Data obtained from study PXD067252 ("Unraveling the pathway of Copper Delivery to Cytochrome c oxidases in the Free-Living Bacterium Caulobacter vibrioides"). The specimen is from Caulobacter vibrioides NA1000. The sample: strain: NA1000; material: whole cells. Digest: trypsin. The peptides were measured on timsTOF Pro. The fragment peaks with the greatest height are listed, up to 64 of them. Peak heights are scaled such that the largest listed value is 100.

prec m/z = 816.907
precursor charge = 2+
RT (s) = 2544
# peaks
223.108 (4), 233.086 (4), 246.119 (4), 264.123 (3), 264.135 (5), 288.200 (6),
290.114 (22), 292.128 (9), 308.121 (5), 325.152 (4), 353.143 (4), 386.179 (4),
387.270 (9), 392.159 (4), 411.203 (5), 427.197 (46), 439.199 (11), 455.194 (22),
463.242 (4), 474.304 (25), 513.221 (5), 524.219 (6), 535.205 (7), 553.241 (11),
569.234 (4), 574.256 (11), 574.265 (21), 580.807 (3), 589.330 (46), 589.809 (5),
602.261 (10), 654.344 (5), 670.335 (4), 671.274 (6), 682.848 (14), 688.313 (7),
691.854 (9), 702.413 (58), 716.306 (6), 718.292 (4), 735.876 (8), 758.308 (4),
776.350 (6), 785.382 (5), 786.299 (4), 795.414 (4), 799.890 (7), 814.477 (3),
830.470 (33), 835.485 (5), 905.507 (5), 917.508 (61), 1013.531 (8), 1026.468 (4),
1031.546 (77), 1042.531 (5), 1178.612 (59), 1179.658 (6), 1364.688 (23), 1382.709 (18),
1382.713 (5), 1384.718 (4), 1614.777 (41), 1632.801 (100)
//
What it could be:
1) YSGFFNSQLDSVLR [99%]
Modifications: none | Molecular formula: C74H109N19O23 | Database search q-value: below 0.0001 | From protein: Ureidoacrylate amidohydrolase RutB (rutB, B8H1Q1) | Protein's organism: Caulobacter vibrioides
Ions assigned: 223.108 [a2], 288.200 [y2], 290.114 [b3-H2O], 292.128 [internal-SGF], 308.121 [b3], 387.270 [y3], 427.197 [a4], 439.199 [internal-SGFF], 455.194 [b4], 474.304 [y4], 574.265 [a5], 580.807 [y10-H2O++], 589.330 [y5], 589.809 [y10++], 602.261 [b5], 654.344 [y11-H2O++], 682.848 [y12-H2O++], 691.854 [y12++], 702.413 [y6], 716.306 [b6], 786.299 [b7-NH3], 830.470 [y7], 917.508 [y8], 1013.531 [y9-H2O], 1026.468 [b9-H2O], 1031.546 [y9], 1178.612 [y10], 1364.688 [y12-H2O], 1382.709 [y12], 1632.801 [parent]